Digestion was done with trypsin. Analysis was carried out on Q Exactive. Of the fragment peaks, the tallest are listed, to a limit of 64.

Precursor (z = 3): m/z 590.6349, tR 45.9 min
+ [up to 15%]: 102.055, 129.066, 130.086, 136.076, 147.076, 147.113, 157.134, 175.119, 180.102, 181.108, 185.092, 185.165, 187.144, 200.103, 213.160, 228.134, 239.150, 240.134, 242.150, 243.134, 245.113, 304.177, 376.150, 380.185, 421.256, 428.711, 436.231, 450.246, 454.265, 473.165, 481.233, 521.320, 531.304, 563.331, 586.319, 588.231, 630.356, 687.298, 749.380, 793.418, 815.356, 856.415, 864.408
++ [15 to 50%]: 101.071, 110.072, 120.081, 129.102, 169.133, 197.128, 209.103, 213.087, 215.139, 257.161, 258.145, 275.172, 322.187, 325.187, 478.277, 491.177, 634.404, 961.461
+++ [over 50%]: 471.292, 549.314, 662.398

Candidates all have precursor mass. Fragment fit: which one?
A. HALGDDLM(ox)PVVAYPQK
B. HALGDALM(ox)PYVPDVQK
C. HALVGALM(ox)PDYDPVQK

C

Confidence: 99%
Identified fragments: imm. Q = 101.071; imm. H = 110.072; internal GA = 129.066; y1-H2O = 129.102; y1-NH3 = 130.086; imm. Y = 136.076; y1 = 147.113; internal PV-CO = 169.133; a2 = 181.108; internal PD-CO = 185.092; internal LV-CO = 185.165; internal PV = 197.128; b2 = 209.103; internal PD = 213.087; internal LV = 213.160; internal VQ = 228.134; internal GAL = 242.150; y2-H2O = 257.161; y2-NH3 = 258.145; y2 = 275.172; b3-H2O = 304.177; b3 = 322.187; internal PVQ = 325.187; internal PDY = 376.150; b4 = 421.256; y4-NH3 = 454.265; y4 = 471.292; b5 = 478.277; y8++ = 481.233; internal PDYD = 491.177; a6 = 521.320; b6-H2O = 531.304; b6 = 549.314; y5 = 586.319; internal PDYDP = 588.231; a7 = 634.404; b7 = 662.398; internal PDYDPV = 687.298; y6 = 749.380; y7 = 864.408; y8 = 961.461